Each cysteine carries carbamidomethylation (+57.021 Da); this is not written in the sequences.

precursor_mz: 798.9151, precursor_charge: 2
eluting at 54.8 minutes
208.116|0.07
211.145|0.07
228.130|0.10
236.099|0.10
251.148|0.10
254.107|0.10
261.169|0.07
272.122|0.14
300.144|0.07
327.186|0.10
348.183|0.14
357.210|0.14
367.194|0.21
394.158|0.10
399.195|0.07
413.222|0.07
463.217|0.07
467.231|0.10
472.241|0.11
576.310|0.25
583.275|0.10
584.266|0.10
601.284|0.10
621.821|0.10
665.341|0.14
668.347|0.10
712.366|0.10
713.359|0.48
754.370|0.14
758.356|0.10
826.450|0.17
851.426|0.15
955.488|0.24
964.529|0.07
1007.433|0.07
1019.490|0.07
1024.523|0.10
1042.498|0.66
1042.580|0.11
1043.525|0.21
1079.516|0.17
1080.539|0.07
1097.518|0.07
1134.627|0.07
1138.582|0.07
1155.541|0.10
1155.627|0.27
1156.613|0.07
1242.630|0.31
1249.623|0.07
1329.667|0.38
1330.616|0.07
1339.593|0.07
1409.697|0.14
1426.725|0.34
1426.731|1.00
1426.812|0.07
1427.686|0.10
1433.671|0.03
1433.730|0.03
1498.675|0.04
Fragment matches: 348.183 is y3 +SNK, 463.217 is y4 +D, 576.310 is y5 +L, 713.359 is y6 +H, 826.450 is y7 +L, 955.488 is y8 +E, 1042.498 is y9 +S, 1242.630 is y11 +SL, 621.821 is y11^2, 1329.667 is y12 +S, 665.341 is y12^2, 1426.725 is y13 +P, 1134.627 is b11, 1249.623 is b12 +D, 1024.523 is y9-H2O, 1138.582 is y10-NH3, 1409.697 is y13-NH3, 1433.671 is b14-NH3, 211.145 is LP internal, 472.241 is PSSLS internal, 601.284 is PSSLSE internal
Peptide: GLPSSLSELHLDSNK
Confidence: 99%
Chemical formula: C68H113N19O25 | Calculated monoisotopic mass: 1595.8155 Da | Mass error: +0.1 ppm | Share of listed intensity explained: 45% | Measured neutral mass: 1595.816 Da

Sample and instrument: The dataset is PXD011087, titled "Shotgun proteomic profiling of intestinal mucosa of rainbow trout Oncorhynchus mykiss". This sample is of Oncorhynchus mykiss origin. Conditions of this sample: material: posterior intestinal mucosa; treatment: mock exposure (sterile tryptic soya broth); time: 3 days post exposure; extract: FASP tryptic digest. The digesting enzyme was trypsin. Instrument used: TripleTOF 5600.